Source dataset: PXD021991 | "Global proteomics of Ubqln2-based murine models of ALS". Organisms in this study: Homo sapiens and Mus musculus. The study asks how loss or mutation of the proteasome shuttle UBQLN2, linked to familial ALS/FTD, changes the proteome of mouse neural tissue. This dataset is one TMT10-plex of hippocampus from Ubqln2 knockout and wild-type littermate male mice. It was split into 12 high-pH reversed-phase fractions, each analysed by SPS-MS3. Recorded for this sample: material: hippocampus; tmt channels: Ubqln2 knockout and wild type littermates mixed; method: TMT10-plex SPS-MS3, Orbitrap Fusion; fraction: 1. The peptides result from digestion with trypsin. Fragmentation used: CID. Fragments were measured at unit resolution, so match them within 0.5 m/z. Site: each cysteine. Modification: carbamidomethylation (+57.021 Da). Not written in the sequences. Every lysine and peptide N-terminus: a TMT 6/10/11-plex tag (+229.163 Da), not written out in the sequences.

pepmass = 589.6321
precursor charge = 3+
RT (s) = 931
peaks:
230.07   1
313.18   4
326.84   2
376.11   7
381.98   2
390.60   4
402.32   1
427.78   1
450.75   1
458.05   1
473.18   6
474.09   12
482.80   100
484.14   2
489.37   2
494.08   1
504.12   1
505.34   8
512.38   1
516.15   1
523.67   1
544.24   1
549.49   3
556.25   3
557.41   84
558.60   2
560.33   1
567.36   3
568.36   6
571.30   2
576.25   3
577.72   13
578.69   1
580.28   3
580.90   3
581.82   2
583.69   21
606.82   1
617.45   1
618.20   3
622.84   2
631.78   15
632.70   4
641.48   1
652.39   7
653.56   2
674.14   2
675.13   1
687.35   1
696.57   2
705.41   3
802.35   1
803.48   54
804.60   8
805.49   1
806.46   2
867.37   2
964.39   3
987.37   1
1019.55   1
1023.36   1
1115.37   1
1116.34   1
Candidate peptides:
1. GAMAGGEPSQM[+15.9949]EK, probability 0.99
Elemental formula: C67[13C]8H125N17[15N]2O25S2 | Mass error: +0.0 ppm | Share of listed intensity explained: 57% | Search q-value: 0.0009 | Protein's organism: Mus musculus | Stretches of unproven order: G1-A2, A4-E7, S9-Q10
What each peak is: 376.11 (y1); 474.09 (y6-18(2+) or y6-17(2+)); 482.80 (y6(2+)); 489.37 (b3); 505.34 (y2); 549.49 (b10-18(2+)); 583.69 (prec-18(3+)); 631.78 (b11(2+)); 652.39 (y3); 653.56 (y3+i); 705.41 (y11(2+)); 803.48 (b7); 804.60 (b7+i); 867.37 (y5); 964.39 (y6)